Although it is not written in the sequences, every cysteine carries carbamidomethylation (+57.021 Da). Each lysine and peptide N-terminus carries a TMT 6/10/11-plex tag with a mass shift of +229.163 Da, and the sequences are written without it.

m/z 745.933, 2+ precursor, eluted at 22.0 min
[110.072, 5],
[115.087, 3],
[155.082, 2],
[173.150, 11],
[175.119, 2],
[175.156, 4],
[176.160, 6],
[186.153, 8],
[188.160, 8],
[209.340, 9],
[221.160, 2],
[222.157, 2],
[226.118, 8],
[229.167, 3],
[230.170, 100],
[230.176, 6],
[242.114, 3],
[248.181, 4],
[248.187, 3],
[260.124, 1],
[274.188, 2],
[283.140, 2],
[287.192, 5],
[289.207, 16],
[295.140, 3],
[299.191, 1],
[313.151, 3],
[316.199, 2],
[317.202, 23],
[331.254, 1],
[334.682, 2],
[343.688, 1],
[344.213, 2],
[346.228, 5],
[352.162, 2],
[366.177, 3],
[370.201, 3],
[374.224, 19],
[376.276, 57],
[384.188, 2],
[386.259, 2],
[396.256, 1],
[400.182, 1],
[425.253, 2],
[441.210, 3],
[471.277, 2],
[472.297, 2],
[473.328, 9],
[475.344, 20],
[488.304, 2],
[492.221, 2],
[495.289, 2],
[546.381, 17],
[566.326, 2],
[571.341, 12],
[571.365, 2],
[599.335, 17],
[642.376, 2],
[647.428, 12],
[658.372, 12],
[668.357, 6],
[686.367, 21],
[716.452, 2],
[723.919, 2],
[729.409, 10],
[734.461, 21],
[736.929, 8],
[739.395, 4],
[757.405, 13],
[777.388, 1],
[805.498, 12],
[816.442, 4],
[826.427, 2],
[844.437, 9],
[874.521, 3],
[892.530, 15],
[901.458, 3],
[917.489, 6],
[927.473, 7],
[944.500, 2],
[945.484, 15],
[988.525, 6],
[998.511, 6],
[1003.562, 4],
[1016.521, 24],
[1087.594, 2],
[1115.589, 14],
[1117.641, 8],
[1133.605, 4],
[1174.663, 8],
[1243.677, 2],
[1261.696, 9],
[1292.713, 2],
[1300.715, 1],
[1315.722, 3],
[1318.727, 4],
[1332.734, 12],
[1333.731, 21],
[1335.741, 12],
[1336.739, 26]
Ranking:
1. SGPQSASTAVK	99%
Modifications: only the fixed ones | Monoisotopic mass: 1489.8506 Da | Intensity explained: 70% | Backbone bonds with an ion: 10 of 10 | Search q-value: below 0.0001 | Source protein: Death-inducer obliterator 1 (DIDO1, Q9BTC0) | Order not shown by the fragments: none
What each peak is: 376.276 -> y1; 475.344 -> y2; 546.381 -> y3; 647.428 -> y4; 734.461 -> y5; 805.498 -> y6; 892.530 -> y7; 1117.641 -> y9; 1174.663 -> y10; 317.202 -> b1; 374.224 -> b2; 471.277 -> b3; 599.335 -> b4; 686.367 -> b5; 757.405 -> b6; 844.437 -> b7; 945.484 -> b8; 1016.521 -> b9; 1115.589 -> b10; 716.452 -> y5-H2O; 874.521 -> y7-H2O; 1003.562 -> y8-NH3; 668.357 -> b5-H2O; 739.395 -> b6-H2O; 826.427 -> b7-H2O; 927.473 -> b8-H2O; 998.511 -> b9-H2O; 289.207 -> a1; 346.228 -> a2; 571.341 -> a4; 658.372 -> a5; 729.409 -> a6; 816.442 -> a7; 917.489 -> a8; 988.525 -> a9; 1087.594 -> a10; 736.929 -> parent-H2O^2; 155.082 -> GP internal; 226.118 -> PQ internal; 242.114 -> AST-H2O internal; 260.124 -> AST internal; 283.140 -> GPQ internal; 295.140 -> PQS-H2O internal; 313.151 -> PQS internal; 384.188 -> PQSA internal; 230.170 -> cleaved tag

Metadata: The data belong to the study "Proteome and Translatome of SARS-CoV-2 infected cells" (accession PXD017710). Species: Homo sapiens. Cleaved with trypsin. Instrument: Q Exactive HF; fragmentation: HCD.